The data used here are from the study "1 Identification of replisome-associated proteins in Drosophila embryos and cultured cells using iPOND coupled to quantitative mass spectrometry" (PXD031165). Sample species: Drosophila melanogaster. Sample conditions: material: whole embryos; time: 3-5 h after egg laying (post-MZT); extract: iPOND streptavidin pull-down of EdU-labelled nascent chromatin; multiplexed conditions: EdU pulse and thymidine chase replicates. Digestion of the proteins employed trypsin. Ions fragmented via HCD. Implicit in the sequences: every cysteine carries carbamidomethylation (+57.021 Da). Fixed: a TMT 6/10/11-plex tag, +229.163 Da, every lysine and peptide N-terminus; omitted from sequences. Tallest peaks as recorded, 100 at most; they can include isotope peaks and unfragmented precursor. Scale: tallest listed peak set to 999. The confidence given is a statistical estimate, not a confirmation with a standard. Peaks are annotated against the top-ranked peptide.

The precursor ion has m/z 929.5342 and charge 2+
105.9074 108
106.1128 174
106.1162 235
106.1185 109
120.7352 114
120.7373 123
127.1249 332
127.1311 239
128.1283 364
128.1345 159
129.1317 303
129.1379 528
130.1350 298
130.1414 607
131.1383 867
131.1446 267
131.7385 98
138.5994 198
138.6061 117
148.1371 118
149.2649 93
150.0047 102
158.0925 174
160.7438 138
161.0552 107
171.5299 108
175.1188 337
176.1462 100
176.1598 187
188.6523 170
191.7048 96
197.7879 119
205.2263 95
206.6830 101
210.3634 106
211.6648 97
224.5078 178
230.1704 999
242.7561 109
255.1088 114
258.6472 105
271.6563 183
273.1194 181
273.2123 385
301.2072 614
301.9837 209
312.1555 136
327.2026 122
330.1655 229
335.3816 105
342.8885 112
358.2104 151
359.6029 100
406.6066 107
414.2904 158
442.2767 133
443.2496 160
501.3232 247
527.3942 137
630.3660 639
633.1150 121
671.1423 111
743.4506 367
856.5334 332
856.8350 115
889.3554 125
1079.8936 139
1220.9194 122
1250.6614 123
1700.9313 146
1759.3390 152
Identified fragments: 175.12 = y1; 301.21 = b1; 414.29 = b2; 501.32 = b3; 630.37 = b4; 743.45 = b5; 856.53 = b6; 158.09 = y1-NH3; 273.21 = a1; 255.11 = internal-ANS-H2O; 273.12 = internal-ANS; 312.16 = internal-LSE-H2O; 327.20 = internal-LVN; 330.17 = internal-LSE; 443.25 = internal-LSEI; 230.17 = whole tag; 127.12 = tag reporter; 127.13 = tag reporter; 128.13 = tag reporter; 128.13 = tag reporter; 129.13 = tag reporter; 129.14 = tag reporter; 130.14 = tag reporter; 130.14 = tag reporter; 131.14 = tag reporter; 131.14 = tag reporter
Proposed peptide: ALSEILVNTANSAVAR, fairly confident
PTMs: only the fixed ones; Formula: C77[13C]4H141N22[15N]O26; Calculated monoisotopic mass: 1857.0523 Da; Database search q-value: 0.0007; Organism: Drosophila melanogaster; Precursor neutral mass: 1857.054 Da; Residues whose order the peaks leave open: V7-A15